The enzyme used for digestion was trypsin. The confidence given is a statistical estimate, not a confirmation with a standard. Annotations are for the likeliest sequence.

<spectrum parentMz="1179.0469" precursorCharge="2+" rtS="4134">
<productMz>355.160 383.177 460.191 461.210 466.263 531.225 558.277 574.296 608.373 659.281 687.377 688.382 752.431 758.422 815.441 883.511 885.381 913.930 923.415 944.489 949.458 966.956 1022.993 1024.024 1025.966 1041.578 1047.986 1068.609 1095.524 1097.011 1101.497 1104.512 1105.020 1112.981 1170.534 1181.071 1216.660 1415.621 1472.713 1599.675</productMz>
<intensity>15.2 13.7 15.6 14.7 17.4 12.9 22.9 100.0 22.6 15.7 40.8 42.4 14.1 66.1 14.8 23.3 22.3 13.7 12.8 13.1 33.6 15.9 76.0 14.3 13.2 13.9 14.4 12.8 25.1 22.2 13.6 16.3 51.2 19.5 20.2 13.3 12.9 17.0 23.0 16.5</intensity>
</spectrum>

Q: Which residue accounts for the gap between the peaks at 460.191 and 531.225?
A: The gap amounts to 71.034; the matching residue is alanine (A) at residue mass 71.037.

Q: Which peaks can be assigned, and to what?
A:
  460.19 y3
  531.23 y4
  659.28 y5
  885.38 y7
  1599.68 y13
  461.21 b4
  574.30 b5
  687.38 b6
  758.42 b7
  815.44 b8
  944.49 b9
  1472.71 b13
  913.93 b16²⁺
  949.46 b17²⁺
  1022.99 b18²⁺
  1104.51 b19²⁺
  1095.52 b19-H2O²⁺
  1170.53 p-NH3²⁺
  355.16 internal-PEQ

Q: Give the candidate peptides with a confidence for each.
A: GFQQILAGEYDHLPEQAFYM (prob. 99%)

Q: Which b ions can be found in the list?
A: b4, b5, b6, b7, b8, b9, b13, b16, b17, b18 and b19.